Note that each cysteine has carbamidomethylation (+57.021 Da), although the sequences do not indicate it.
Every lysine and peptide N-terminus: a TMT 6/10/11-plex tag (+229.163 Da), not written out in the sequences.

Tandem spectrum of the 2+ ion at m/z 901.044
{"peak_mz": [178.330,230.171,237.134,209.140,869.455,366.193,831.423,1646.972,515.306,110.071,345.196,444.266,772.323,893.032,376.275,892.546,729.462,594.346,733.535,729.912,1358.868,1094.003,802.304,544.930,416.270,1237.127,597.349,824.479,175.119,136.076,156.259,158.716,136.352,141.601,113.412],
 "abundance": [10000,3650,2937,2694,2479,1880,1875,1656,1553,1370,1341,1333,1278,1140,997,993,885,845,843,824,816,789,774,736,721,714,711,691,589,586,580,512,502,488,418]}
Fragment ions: y1 +K (376.275), y2 +K (733.535), b1 +D (345.196), b2 +V (444.266), b3 +A (515.306), a2 (416.270), imm. Y (136.076), intact tag (230.171)
Possible peptides: {"DVAYQYVKK": 0.98}
Bond coverage: 5 of 8
From protein: Single-stranded DNA-binding protein, mitochondrial (SSBP1, Q04837)
Protein positions: 96-104
Order not shown by the fragments: Y4-V7

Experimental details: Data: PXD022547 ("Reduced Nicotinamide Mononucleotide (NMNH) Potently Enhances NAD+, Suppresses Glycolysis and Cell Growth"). Material from Homo sapiens was analysed. Experimental condition: material: cultured cells. The proteins were cleaved with trypsin. The measurements used Orbitrap Fusion Lumos as the mass spectrometer and HCD for fragmentation.